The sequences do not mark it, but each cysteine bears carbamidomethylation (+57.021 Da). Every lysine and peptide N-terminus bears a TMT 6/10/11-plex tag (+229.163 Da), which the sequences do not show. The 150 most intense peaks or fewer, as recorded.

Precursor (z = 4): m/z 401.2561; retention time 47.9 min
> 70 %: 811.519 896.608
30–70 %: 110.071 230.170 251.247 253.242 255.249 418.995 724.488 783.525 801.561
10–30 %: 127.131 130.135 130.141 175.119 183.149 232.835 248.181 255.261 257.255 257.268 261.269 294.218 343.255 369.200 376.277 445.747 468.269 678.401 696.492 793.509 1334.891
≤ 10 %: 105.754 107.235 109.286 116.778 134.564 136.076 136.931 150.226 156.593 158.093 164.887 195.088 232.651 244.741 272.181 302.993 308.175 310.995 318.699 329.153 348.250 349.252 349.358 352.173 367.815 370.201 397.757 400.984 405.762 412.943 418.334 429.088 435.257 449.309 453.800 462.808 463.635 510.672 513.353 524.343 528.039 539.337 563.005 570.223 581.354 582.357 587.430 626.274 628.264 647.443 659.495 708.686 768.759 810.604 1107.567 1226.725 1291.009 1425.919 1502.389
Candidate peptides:
* KHSIPLVGHR (very high, 99%)
PTMs: only the fixed ones | Elemental formula: C67[13C]8H126N20[15N]2O16 | Calculated mass: 1600.9931 Da | Error: +1.4 ppm | Intensity explained: 39% | Bonds covered: 9 of 9 | From protein: Protein disulfide-isomerase A4 (A0A3Q2CL01) | Taxon: Cyprinodon variegatus | Neutral mass: 1600.995 Da | Order taken from the database: none
Labelled peaks:
H immonium	110.071
reporter ion	127.131
reporter ion	130.135
reporter ion	130.141
y2++	156.593
y1-NH3	158.093
y1	175.119
intact tag	230.170
b1++	294.218
y3-NH3	352.173
y3	369.200
y3 13C	370.201
b4-H2O++	453.800
b4++	462.808
y4	468.269
y5	581.354
y5 13C	582.357
b1	587.430
y6	678.401
a2	696.492
b2	724.488
a3	783.525
b3-H2O	793.509
b3	811.519

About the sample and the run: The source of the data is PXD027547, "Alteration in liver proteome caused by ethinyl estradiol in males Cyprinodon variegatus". The sample is from Cyprinodon variegatus. The study asks how the synthetic estrogen ethinyl estradiol changes the liver proteome of adult male sheepshead minnow. Fish were exposed to 100 ng/L ethinyl estradiol or a DMSO solvent control for 7 days. Five pools per treatment, each of three fish, were labelled in one TMT10-plex set and split into 8 fractions. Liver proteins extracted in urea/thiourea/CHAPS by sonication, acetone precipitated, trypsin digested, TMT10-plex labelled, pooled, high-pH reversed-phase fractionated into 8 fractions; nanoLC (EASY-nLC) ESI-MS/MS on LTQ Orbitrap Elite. Experimental condition: run type: fraction series; material: liver; sex: male; TMT mix: 5 ethinyl estradiol 100 ng/L pools and 5 solvent control (DMSO) pools; time: 7 days exposure. Digest: trypsin. Instrument of acquisition: LTQ Orbitrap Elite.